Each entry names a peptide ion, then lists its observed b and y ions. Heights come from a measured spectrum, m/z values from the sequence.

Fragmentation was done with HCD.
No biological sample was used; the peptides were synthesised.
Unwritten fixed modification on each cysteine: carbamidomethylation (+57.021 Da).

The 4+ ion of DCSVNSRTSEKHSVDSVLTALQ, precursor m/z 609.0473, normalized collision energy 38
147.076; 999 <y1>
260.160; 173 <y2>
276.065; 116 <b2>
363.097; 30 <b3>
568.253; 19 <b15^3>
590.983; 18 <y16^3>
744.828; 27 <b13^2>
773.385; 45 <y21^3>
851.876; 46 <b15^2>
895.392; 126 <b16^2>
944.926; 140 <b17^2>
1001.468; 32 <b18^2>
1136.464; 39 <b10>

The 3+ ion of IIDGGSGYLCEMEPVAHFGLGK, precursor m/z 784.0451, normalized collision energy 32
147.113; 50 <y1>
204.134; 140 <y2>
227.175; 316 <b2>
317.218; 32 <y3>
342.202; 52 <b3>
374.240; 199 <y4>
463.266; 102 <y9^2>
521.308; 288 <y5>
658.367; 278 <y6>
729.404; 263 <y7>
763.362; 57 <b8>
794.387; 38 <y14^2>
925.525; 999 <y9>
976.456; 37 <y18^2>
1004.966; 104 <y19^2>
1054.568; 203 <y10>
1062.480; 173 <y20^2>
1185.609; 199 <y11>
1314.651; 176 <y12>
1474.682; 271 <y13>
1587.766; 127 <y14>

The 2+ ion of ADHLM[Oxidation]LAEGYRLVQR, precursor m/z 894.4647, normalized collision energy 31
175.119; 299 <y1>
303.178; 40 <y2>
324.130; 332 <b3>
402.246; 20 <y3>
437.214; 155 <b4>
446.262; 29 <y7^2>
515.330; 77 <y4>
584.250; 81 <b5>
602.844; 34 <y10^2>
676.361; 20 <y11^2>
697.334; 49 <b6>
732.903; 28 <y12^2>
768.371; 51 <b7>
801.433; 999 <y13^2>
807.409; 32 <b14^2>
891.516; 197 <y7>
897.413; 78 <b8>
1020.559; 31 <y8>
1091.596; 32 <y9>
1204.680; 26 <y10>
1613.810; 38 <b14>

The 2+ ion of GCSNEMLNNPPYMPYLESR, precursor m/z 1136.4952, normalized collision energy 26
175.119; 11 <y1>
262.151; 83 <y2>
391.194; 72 <y3>
504.278; 59 <y4>
548.177; 18 <b5>
626.805; 57 <y10^2>
679.217; 63 <b6>
764.394; 528 <y6>
792.302; 79 <b7>
895.434; 165 <y7>
906.344; 73 <b8>
1020.387; 242 <b9>
1117.440; 22 <b10>
1155.550; 174 <y9>
1252.603; 999 <y10>
1366.646; 163 <y11>
1377.556; 21 <b12>
1480.689; 108 <y12>
1508.597; 45 <b13>
1593.773; 23 <y13>

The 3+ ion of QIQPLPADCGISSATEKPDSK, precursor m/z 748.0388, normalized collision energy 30
147.113; 29 <y1>
234.145; 129 <y2>
242.150; 26 <b2>
370.208; 200 <b3>
446.225; 236 <y4>
467.261; 49 <b4>
574.320; 72 <y5>
690.327; 27 <y13^2>
703.362; 26 <y6>
783.359; 14 <y15^2>
804.410; 33 <y7>
831.886; 999 <y16^2>
875.447; 36 <y8>
888.428; 86 <y17^2>
936.954; 661 <y18^2>
962.479; 45 <y9>
1049.511; 88 <y10>
1219.616; 22 <y12>
1379.647; 37 <y13>
1494.674; 23 <y14>
1662.764; 38 <y16>